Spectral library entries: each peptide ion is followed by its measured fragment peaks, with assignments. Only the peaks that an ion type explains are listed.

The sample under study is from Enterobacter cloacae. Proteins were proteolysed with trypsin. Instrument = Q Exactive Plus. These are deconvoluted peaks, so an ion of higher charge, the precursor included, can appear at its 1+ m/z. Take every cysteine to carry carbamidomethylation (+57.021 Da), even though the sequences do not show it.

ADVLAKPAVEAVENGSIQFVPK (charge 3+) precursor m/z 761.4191
171.113 = 7% [int(AV)]
173.129 = 16% [int(SI-CO)]
187.072 = 8% [b2]
200.140 = 9% [int(AK)]
201.124 = 13% [int(SI)]
226.156 = 16% [y2-H2O]
229.119 = 11% [int(VE)]
242.151 = 6% [int(IQ)]
244.166 = 100% [y2]
268.166 = 11% [int(PAV)]
286.140 = 43% [b3]
300.154 = 9% [int(AVE)]
343.236 = 13% [y3]
375.204 = 11% [int(QFV)]
399.226 = 19% [b4]
468.246 = 11% [int(PAVEA)]
470.265 = 31% [b5]
490.305 = 12% [y4]
618.364 = 19% [y5]
695.415 = 7% [b7]
731.456 = 10% [y6]
766.451 = 11% [b8]
818.479 = 16% [y7]
865.517 = 23% [b9]
875.509 = 31% [y8]
972.520 = 8% [y9-NH3]
989.544 = 52% [y9]
994.556 = 80% [b10]
1065.598 = 87% [b11]
1101.567 = 28% [y10-NH3]
1118.587 = 46% [y10]
1164.662 = 18% [b12]
1293.716 = 7% [b13]
1464.776 = 11% [b15]
Est. probability: 99%

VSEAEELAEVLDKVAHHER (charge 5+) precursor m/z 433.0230
157.133 = 7% [int(LA-CO)]
169.097 = 6% [b2-H2O]
173.092 = 18% [int(EA-CO)]
175.119 = 11% [y1]
185.129 = 5% [int(LA)]
187.108 = 4% [b2]
189.087 = 4% [int(SE-CO)]
201.087 = 36% [int(EA)]
217.082 = 9% [int(SE)]
288.120 = 15% [int(SEA)]
298.140 = 15% [b3-H2O]
300.156 = 8% [int(AEV)]
387.188 = 11% [b4]
417.165 = 7% [int(SEAE)]
441.222 = 20% [y3]
578.282 = 14% [y4]
649.317 = 38% [y5]
657.857 = 8% [y11-H2O++]
748.388 = 20% [y6]
876.479 = 34% [y7]
991.508 = 54% [y8]
1104.593 = 63% [y9]
1203.662 = 100% [y10]
1332.703 = 31% [y11]
1403.749 = 41% [y12]
Est. probability: 99%